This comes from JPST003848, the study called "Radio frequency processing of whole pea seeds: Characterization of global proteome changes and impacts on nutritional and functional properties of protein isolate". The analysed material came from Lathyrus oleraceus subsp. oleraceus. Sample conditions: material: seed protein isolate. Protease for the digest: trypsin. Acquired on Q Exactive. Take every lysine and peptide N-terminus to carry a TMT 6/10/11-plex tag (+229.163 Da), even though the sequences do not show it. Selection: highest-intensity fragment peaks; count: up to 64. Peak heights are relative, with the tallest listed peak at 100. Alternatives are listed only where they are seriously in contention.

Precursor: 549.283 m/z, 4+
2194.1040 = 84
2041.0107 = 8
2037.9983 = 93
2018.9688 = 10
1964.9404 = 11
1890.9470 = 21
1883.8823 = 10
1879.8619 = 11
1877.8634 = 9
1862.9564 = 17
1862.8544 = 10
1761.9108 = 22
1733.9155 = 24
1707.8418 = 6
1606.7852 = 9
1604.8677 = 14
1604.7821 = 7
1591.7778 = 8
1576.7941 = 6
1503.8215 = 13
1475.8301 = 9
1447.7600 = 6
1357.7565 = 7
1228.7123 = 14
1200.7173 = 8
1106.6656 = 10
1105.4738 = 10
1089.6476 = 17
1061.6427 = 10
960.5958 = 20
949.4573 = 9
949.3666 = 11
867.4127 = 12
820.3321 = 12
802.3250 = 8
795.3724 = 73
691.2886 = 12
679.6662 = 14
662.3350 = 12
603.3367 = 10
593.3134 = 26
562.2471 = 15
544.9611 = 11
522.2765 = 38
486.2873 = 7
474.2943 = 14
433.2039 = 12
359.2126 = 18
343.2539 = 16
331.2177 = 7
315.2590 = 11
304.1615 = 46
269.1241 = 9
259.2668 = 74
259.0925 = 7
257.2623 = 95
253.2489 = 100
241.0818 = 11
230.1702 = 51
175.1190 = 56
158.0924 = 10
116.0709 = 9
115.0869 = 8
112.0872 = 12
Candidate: LMEKEREEEEEER
Reliability: 0.99
Bond coverage: 12 of 12; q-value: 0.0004; From protein: Cupin type-1 domain-containing protein (KIW84_024656, A0A9D5BCZ9); Residues: 422-434; Organism: Pisum sativum; Neutral mass: 2193.103 Da; Order not shown by the fragments: none
Peak identities:
2194.1040 = 84 "p"
2041.0107 = 8 "none"
2037.9983 = 93 "none"
2018.9688 = 10 "none"
1964.9404 = 11 "none"
1890.9470 = 21 "b11"
1883.8823 = 10 "none"
1879.8619 = 11 "none"
1877.8634 = 9 "none"
1862.9564 = 17 "a11"
1862.8544 = 10 "none"
1761.9108 = 22 "b10"
1733.9155 = 24 "a10"
1707.8418 = 6 "none"
1606.7852 = 9 "none"
1604.8677 = 14 "none"
1604.7821 = 7 "none"
1591.7778 = 8 "y10"
1576.7941 = 6 "none"
1503.8215 = 13 "b8"
1475.8301 = 9 "a8"
1447.7600 = 6 "none"
1357.7565 = 7 "b7-NH3"
1228.7123 = 14 "b6-NH3"
1200.7173 = 8 "none"
1106.6656 = 10 "none"
1105.4738 = 10 "y8"
1089.6476 = 17 "b5"
1061.6427 = 10 "a5"
960.5958 = 20 "b4"
949.4573 = 9 "none"
949.3666 = 11 "y7"
867.4127 = 12 "none"
820.3321 = 12 "y6"
802.3250 = 8 "y6-H2O"
795.3724 = 73 "none"
691.2886 = 12 "y5"
679.6662 = 14 "none"
662.3350 = 12 "none"
603.3367 = 10 "b3"
593.3134 = 26 "none"
562.2471 = 15 "y4"
544.9611 = 11 "b9³⁺"
522.2765 = 38 "none"
486.2873 = 7 "none"
474.2943 = 14 "b2"
433.2039 = 12 "y3"
359.2126 = 18 "none"
343.2539 = 16 "b1"
331.2177 = 7 "none"
315.2590 = 11 "a1"
304.1615 = 46 "y2"
269.1241 = 9 "none"
259.2668 = 74 "none"
259.0925 = 7 "none"
257.2623 = 95 "none"
253.2489 = 100 "none"
241.0818 = 11 "none"
230.1702 = 51 "intact tag"
175.1190 = 56 "y1"
158.0924 = 10 "y1-NH3"
116.0709 = 9 "none"
115.0869 = 8 "none"
112.0872 = 12 "imm(R-NH3)"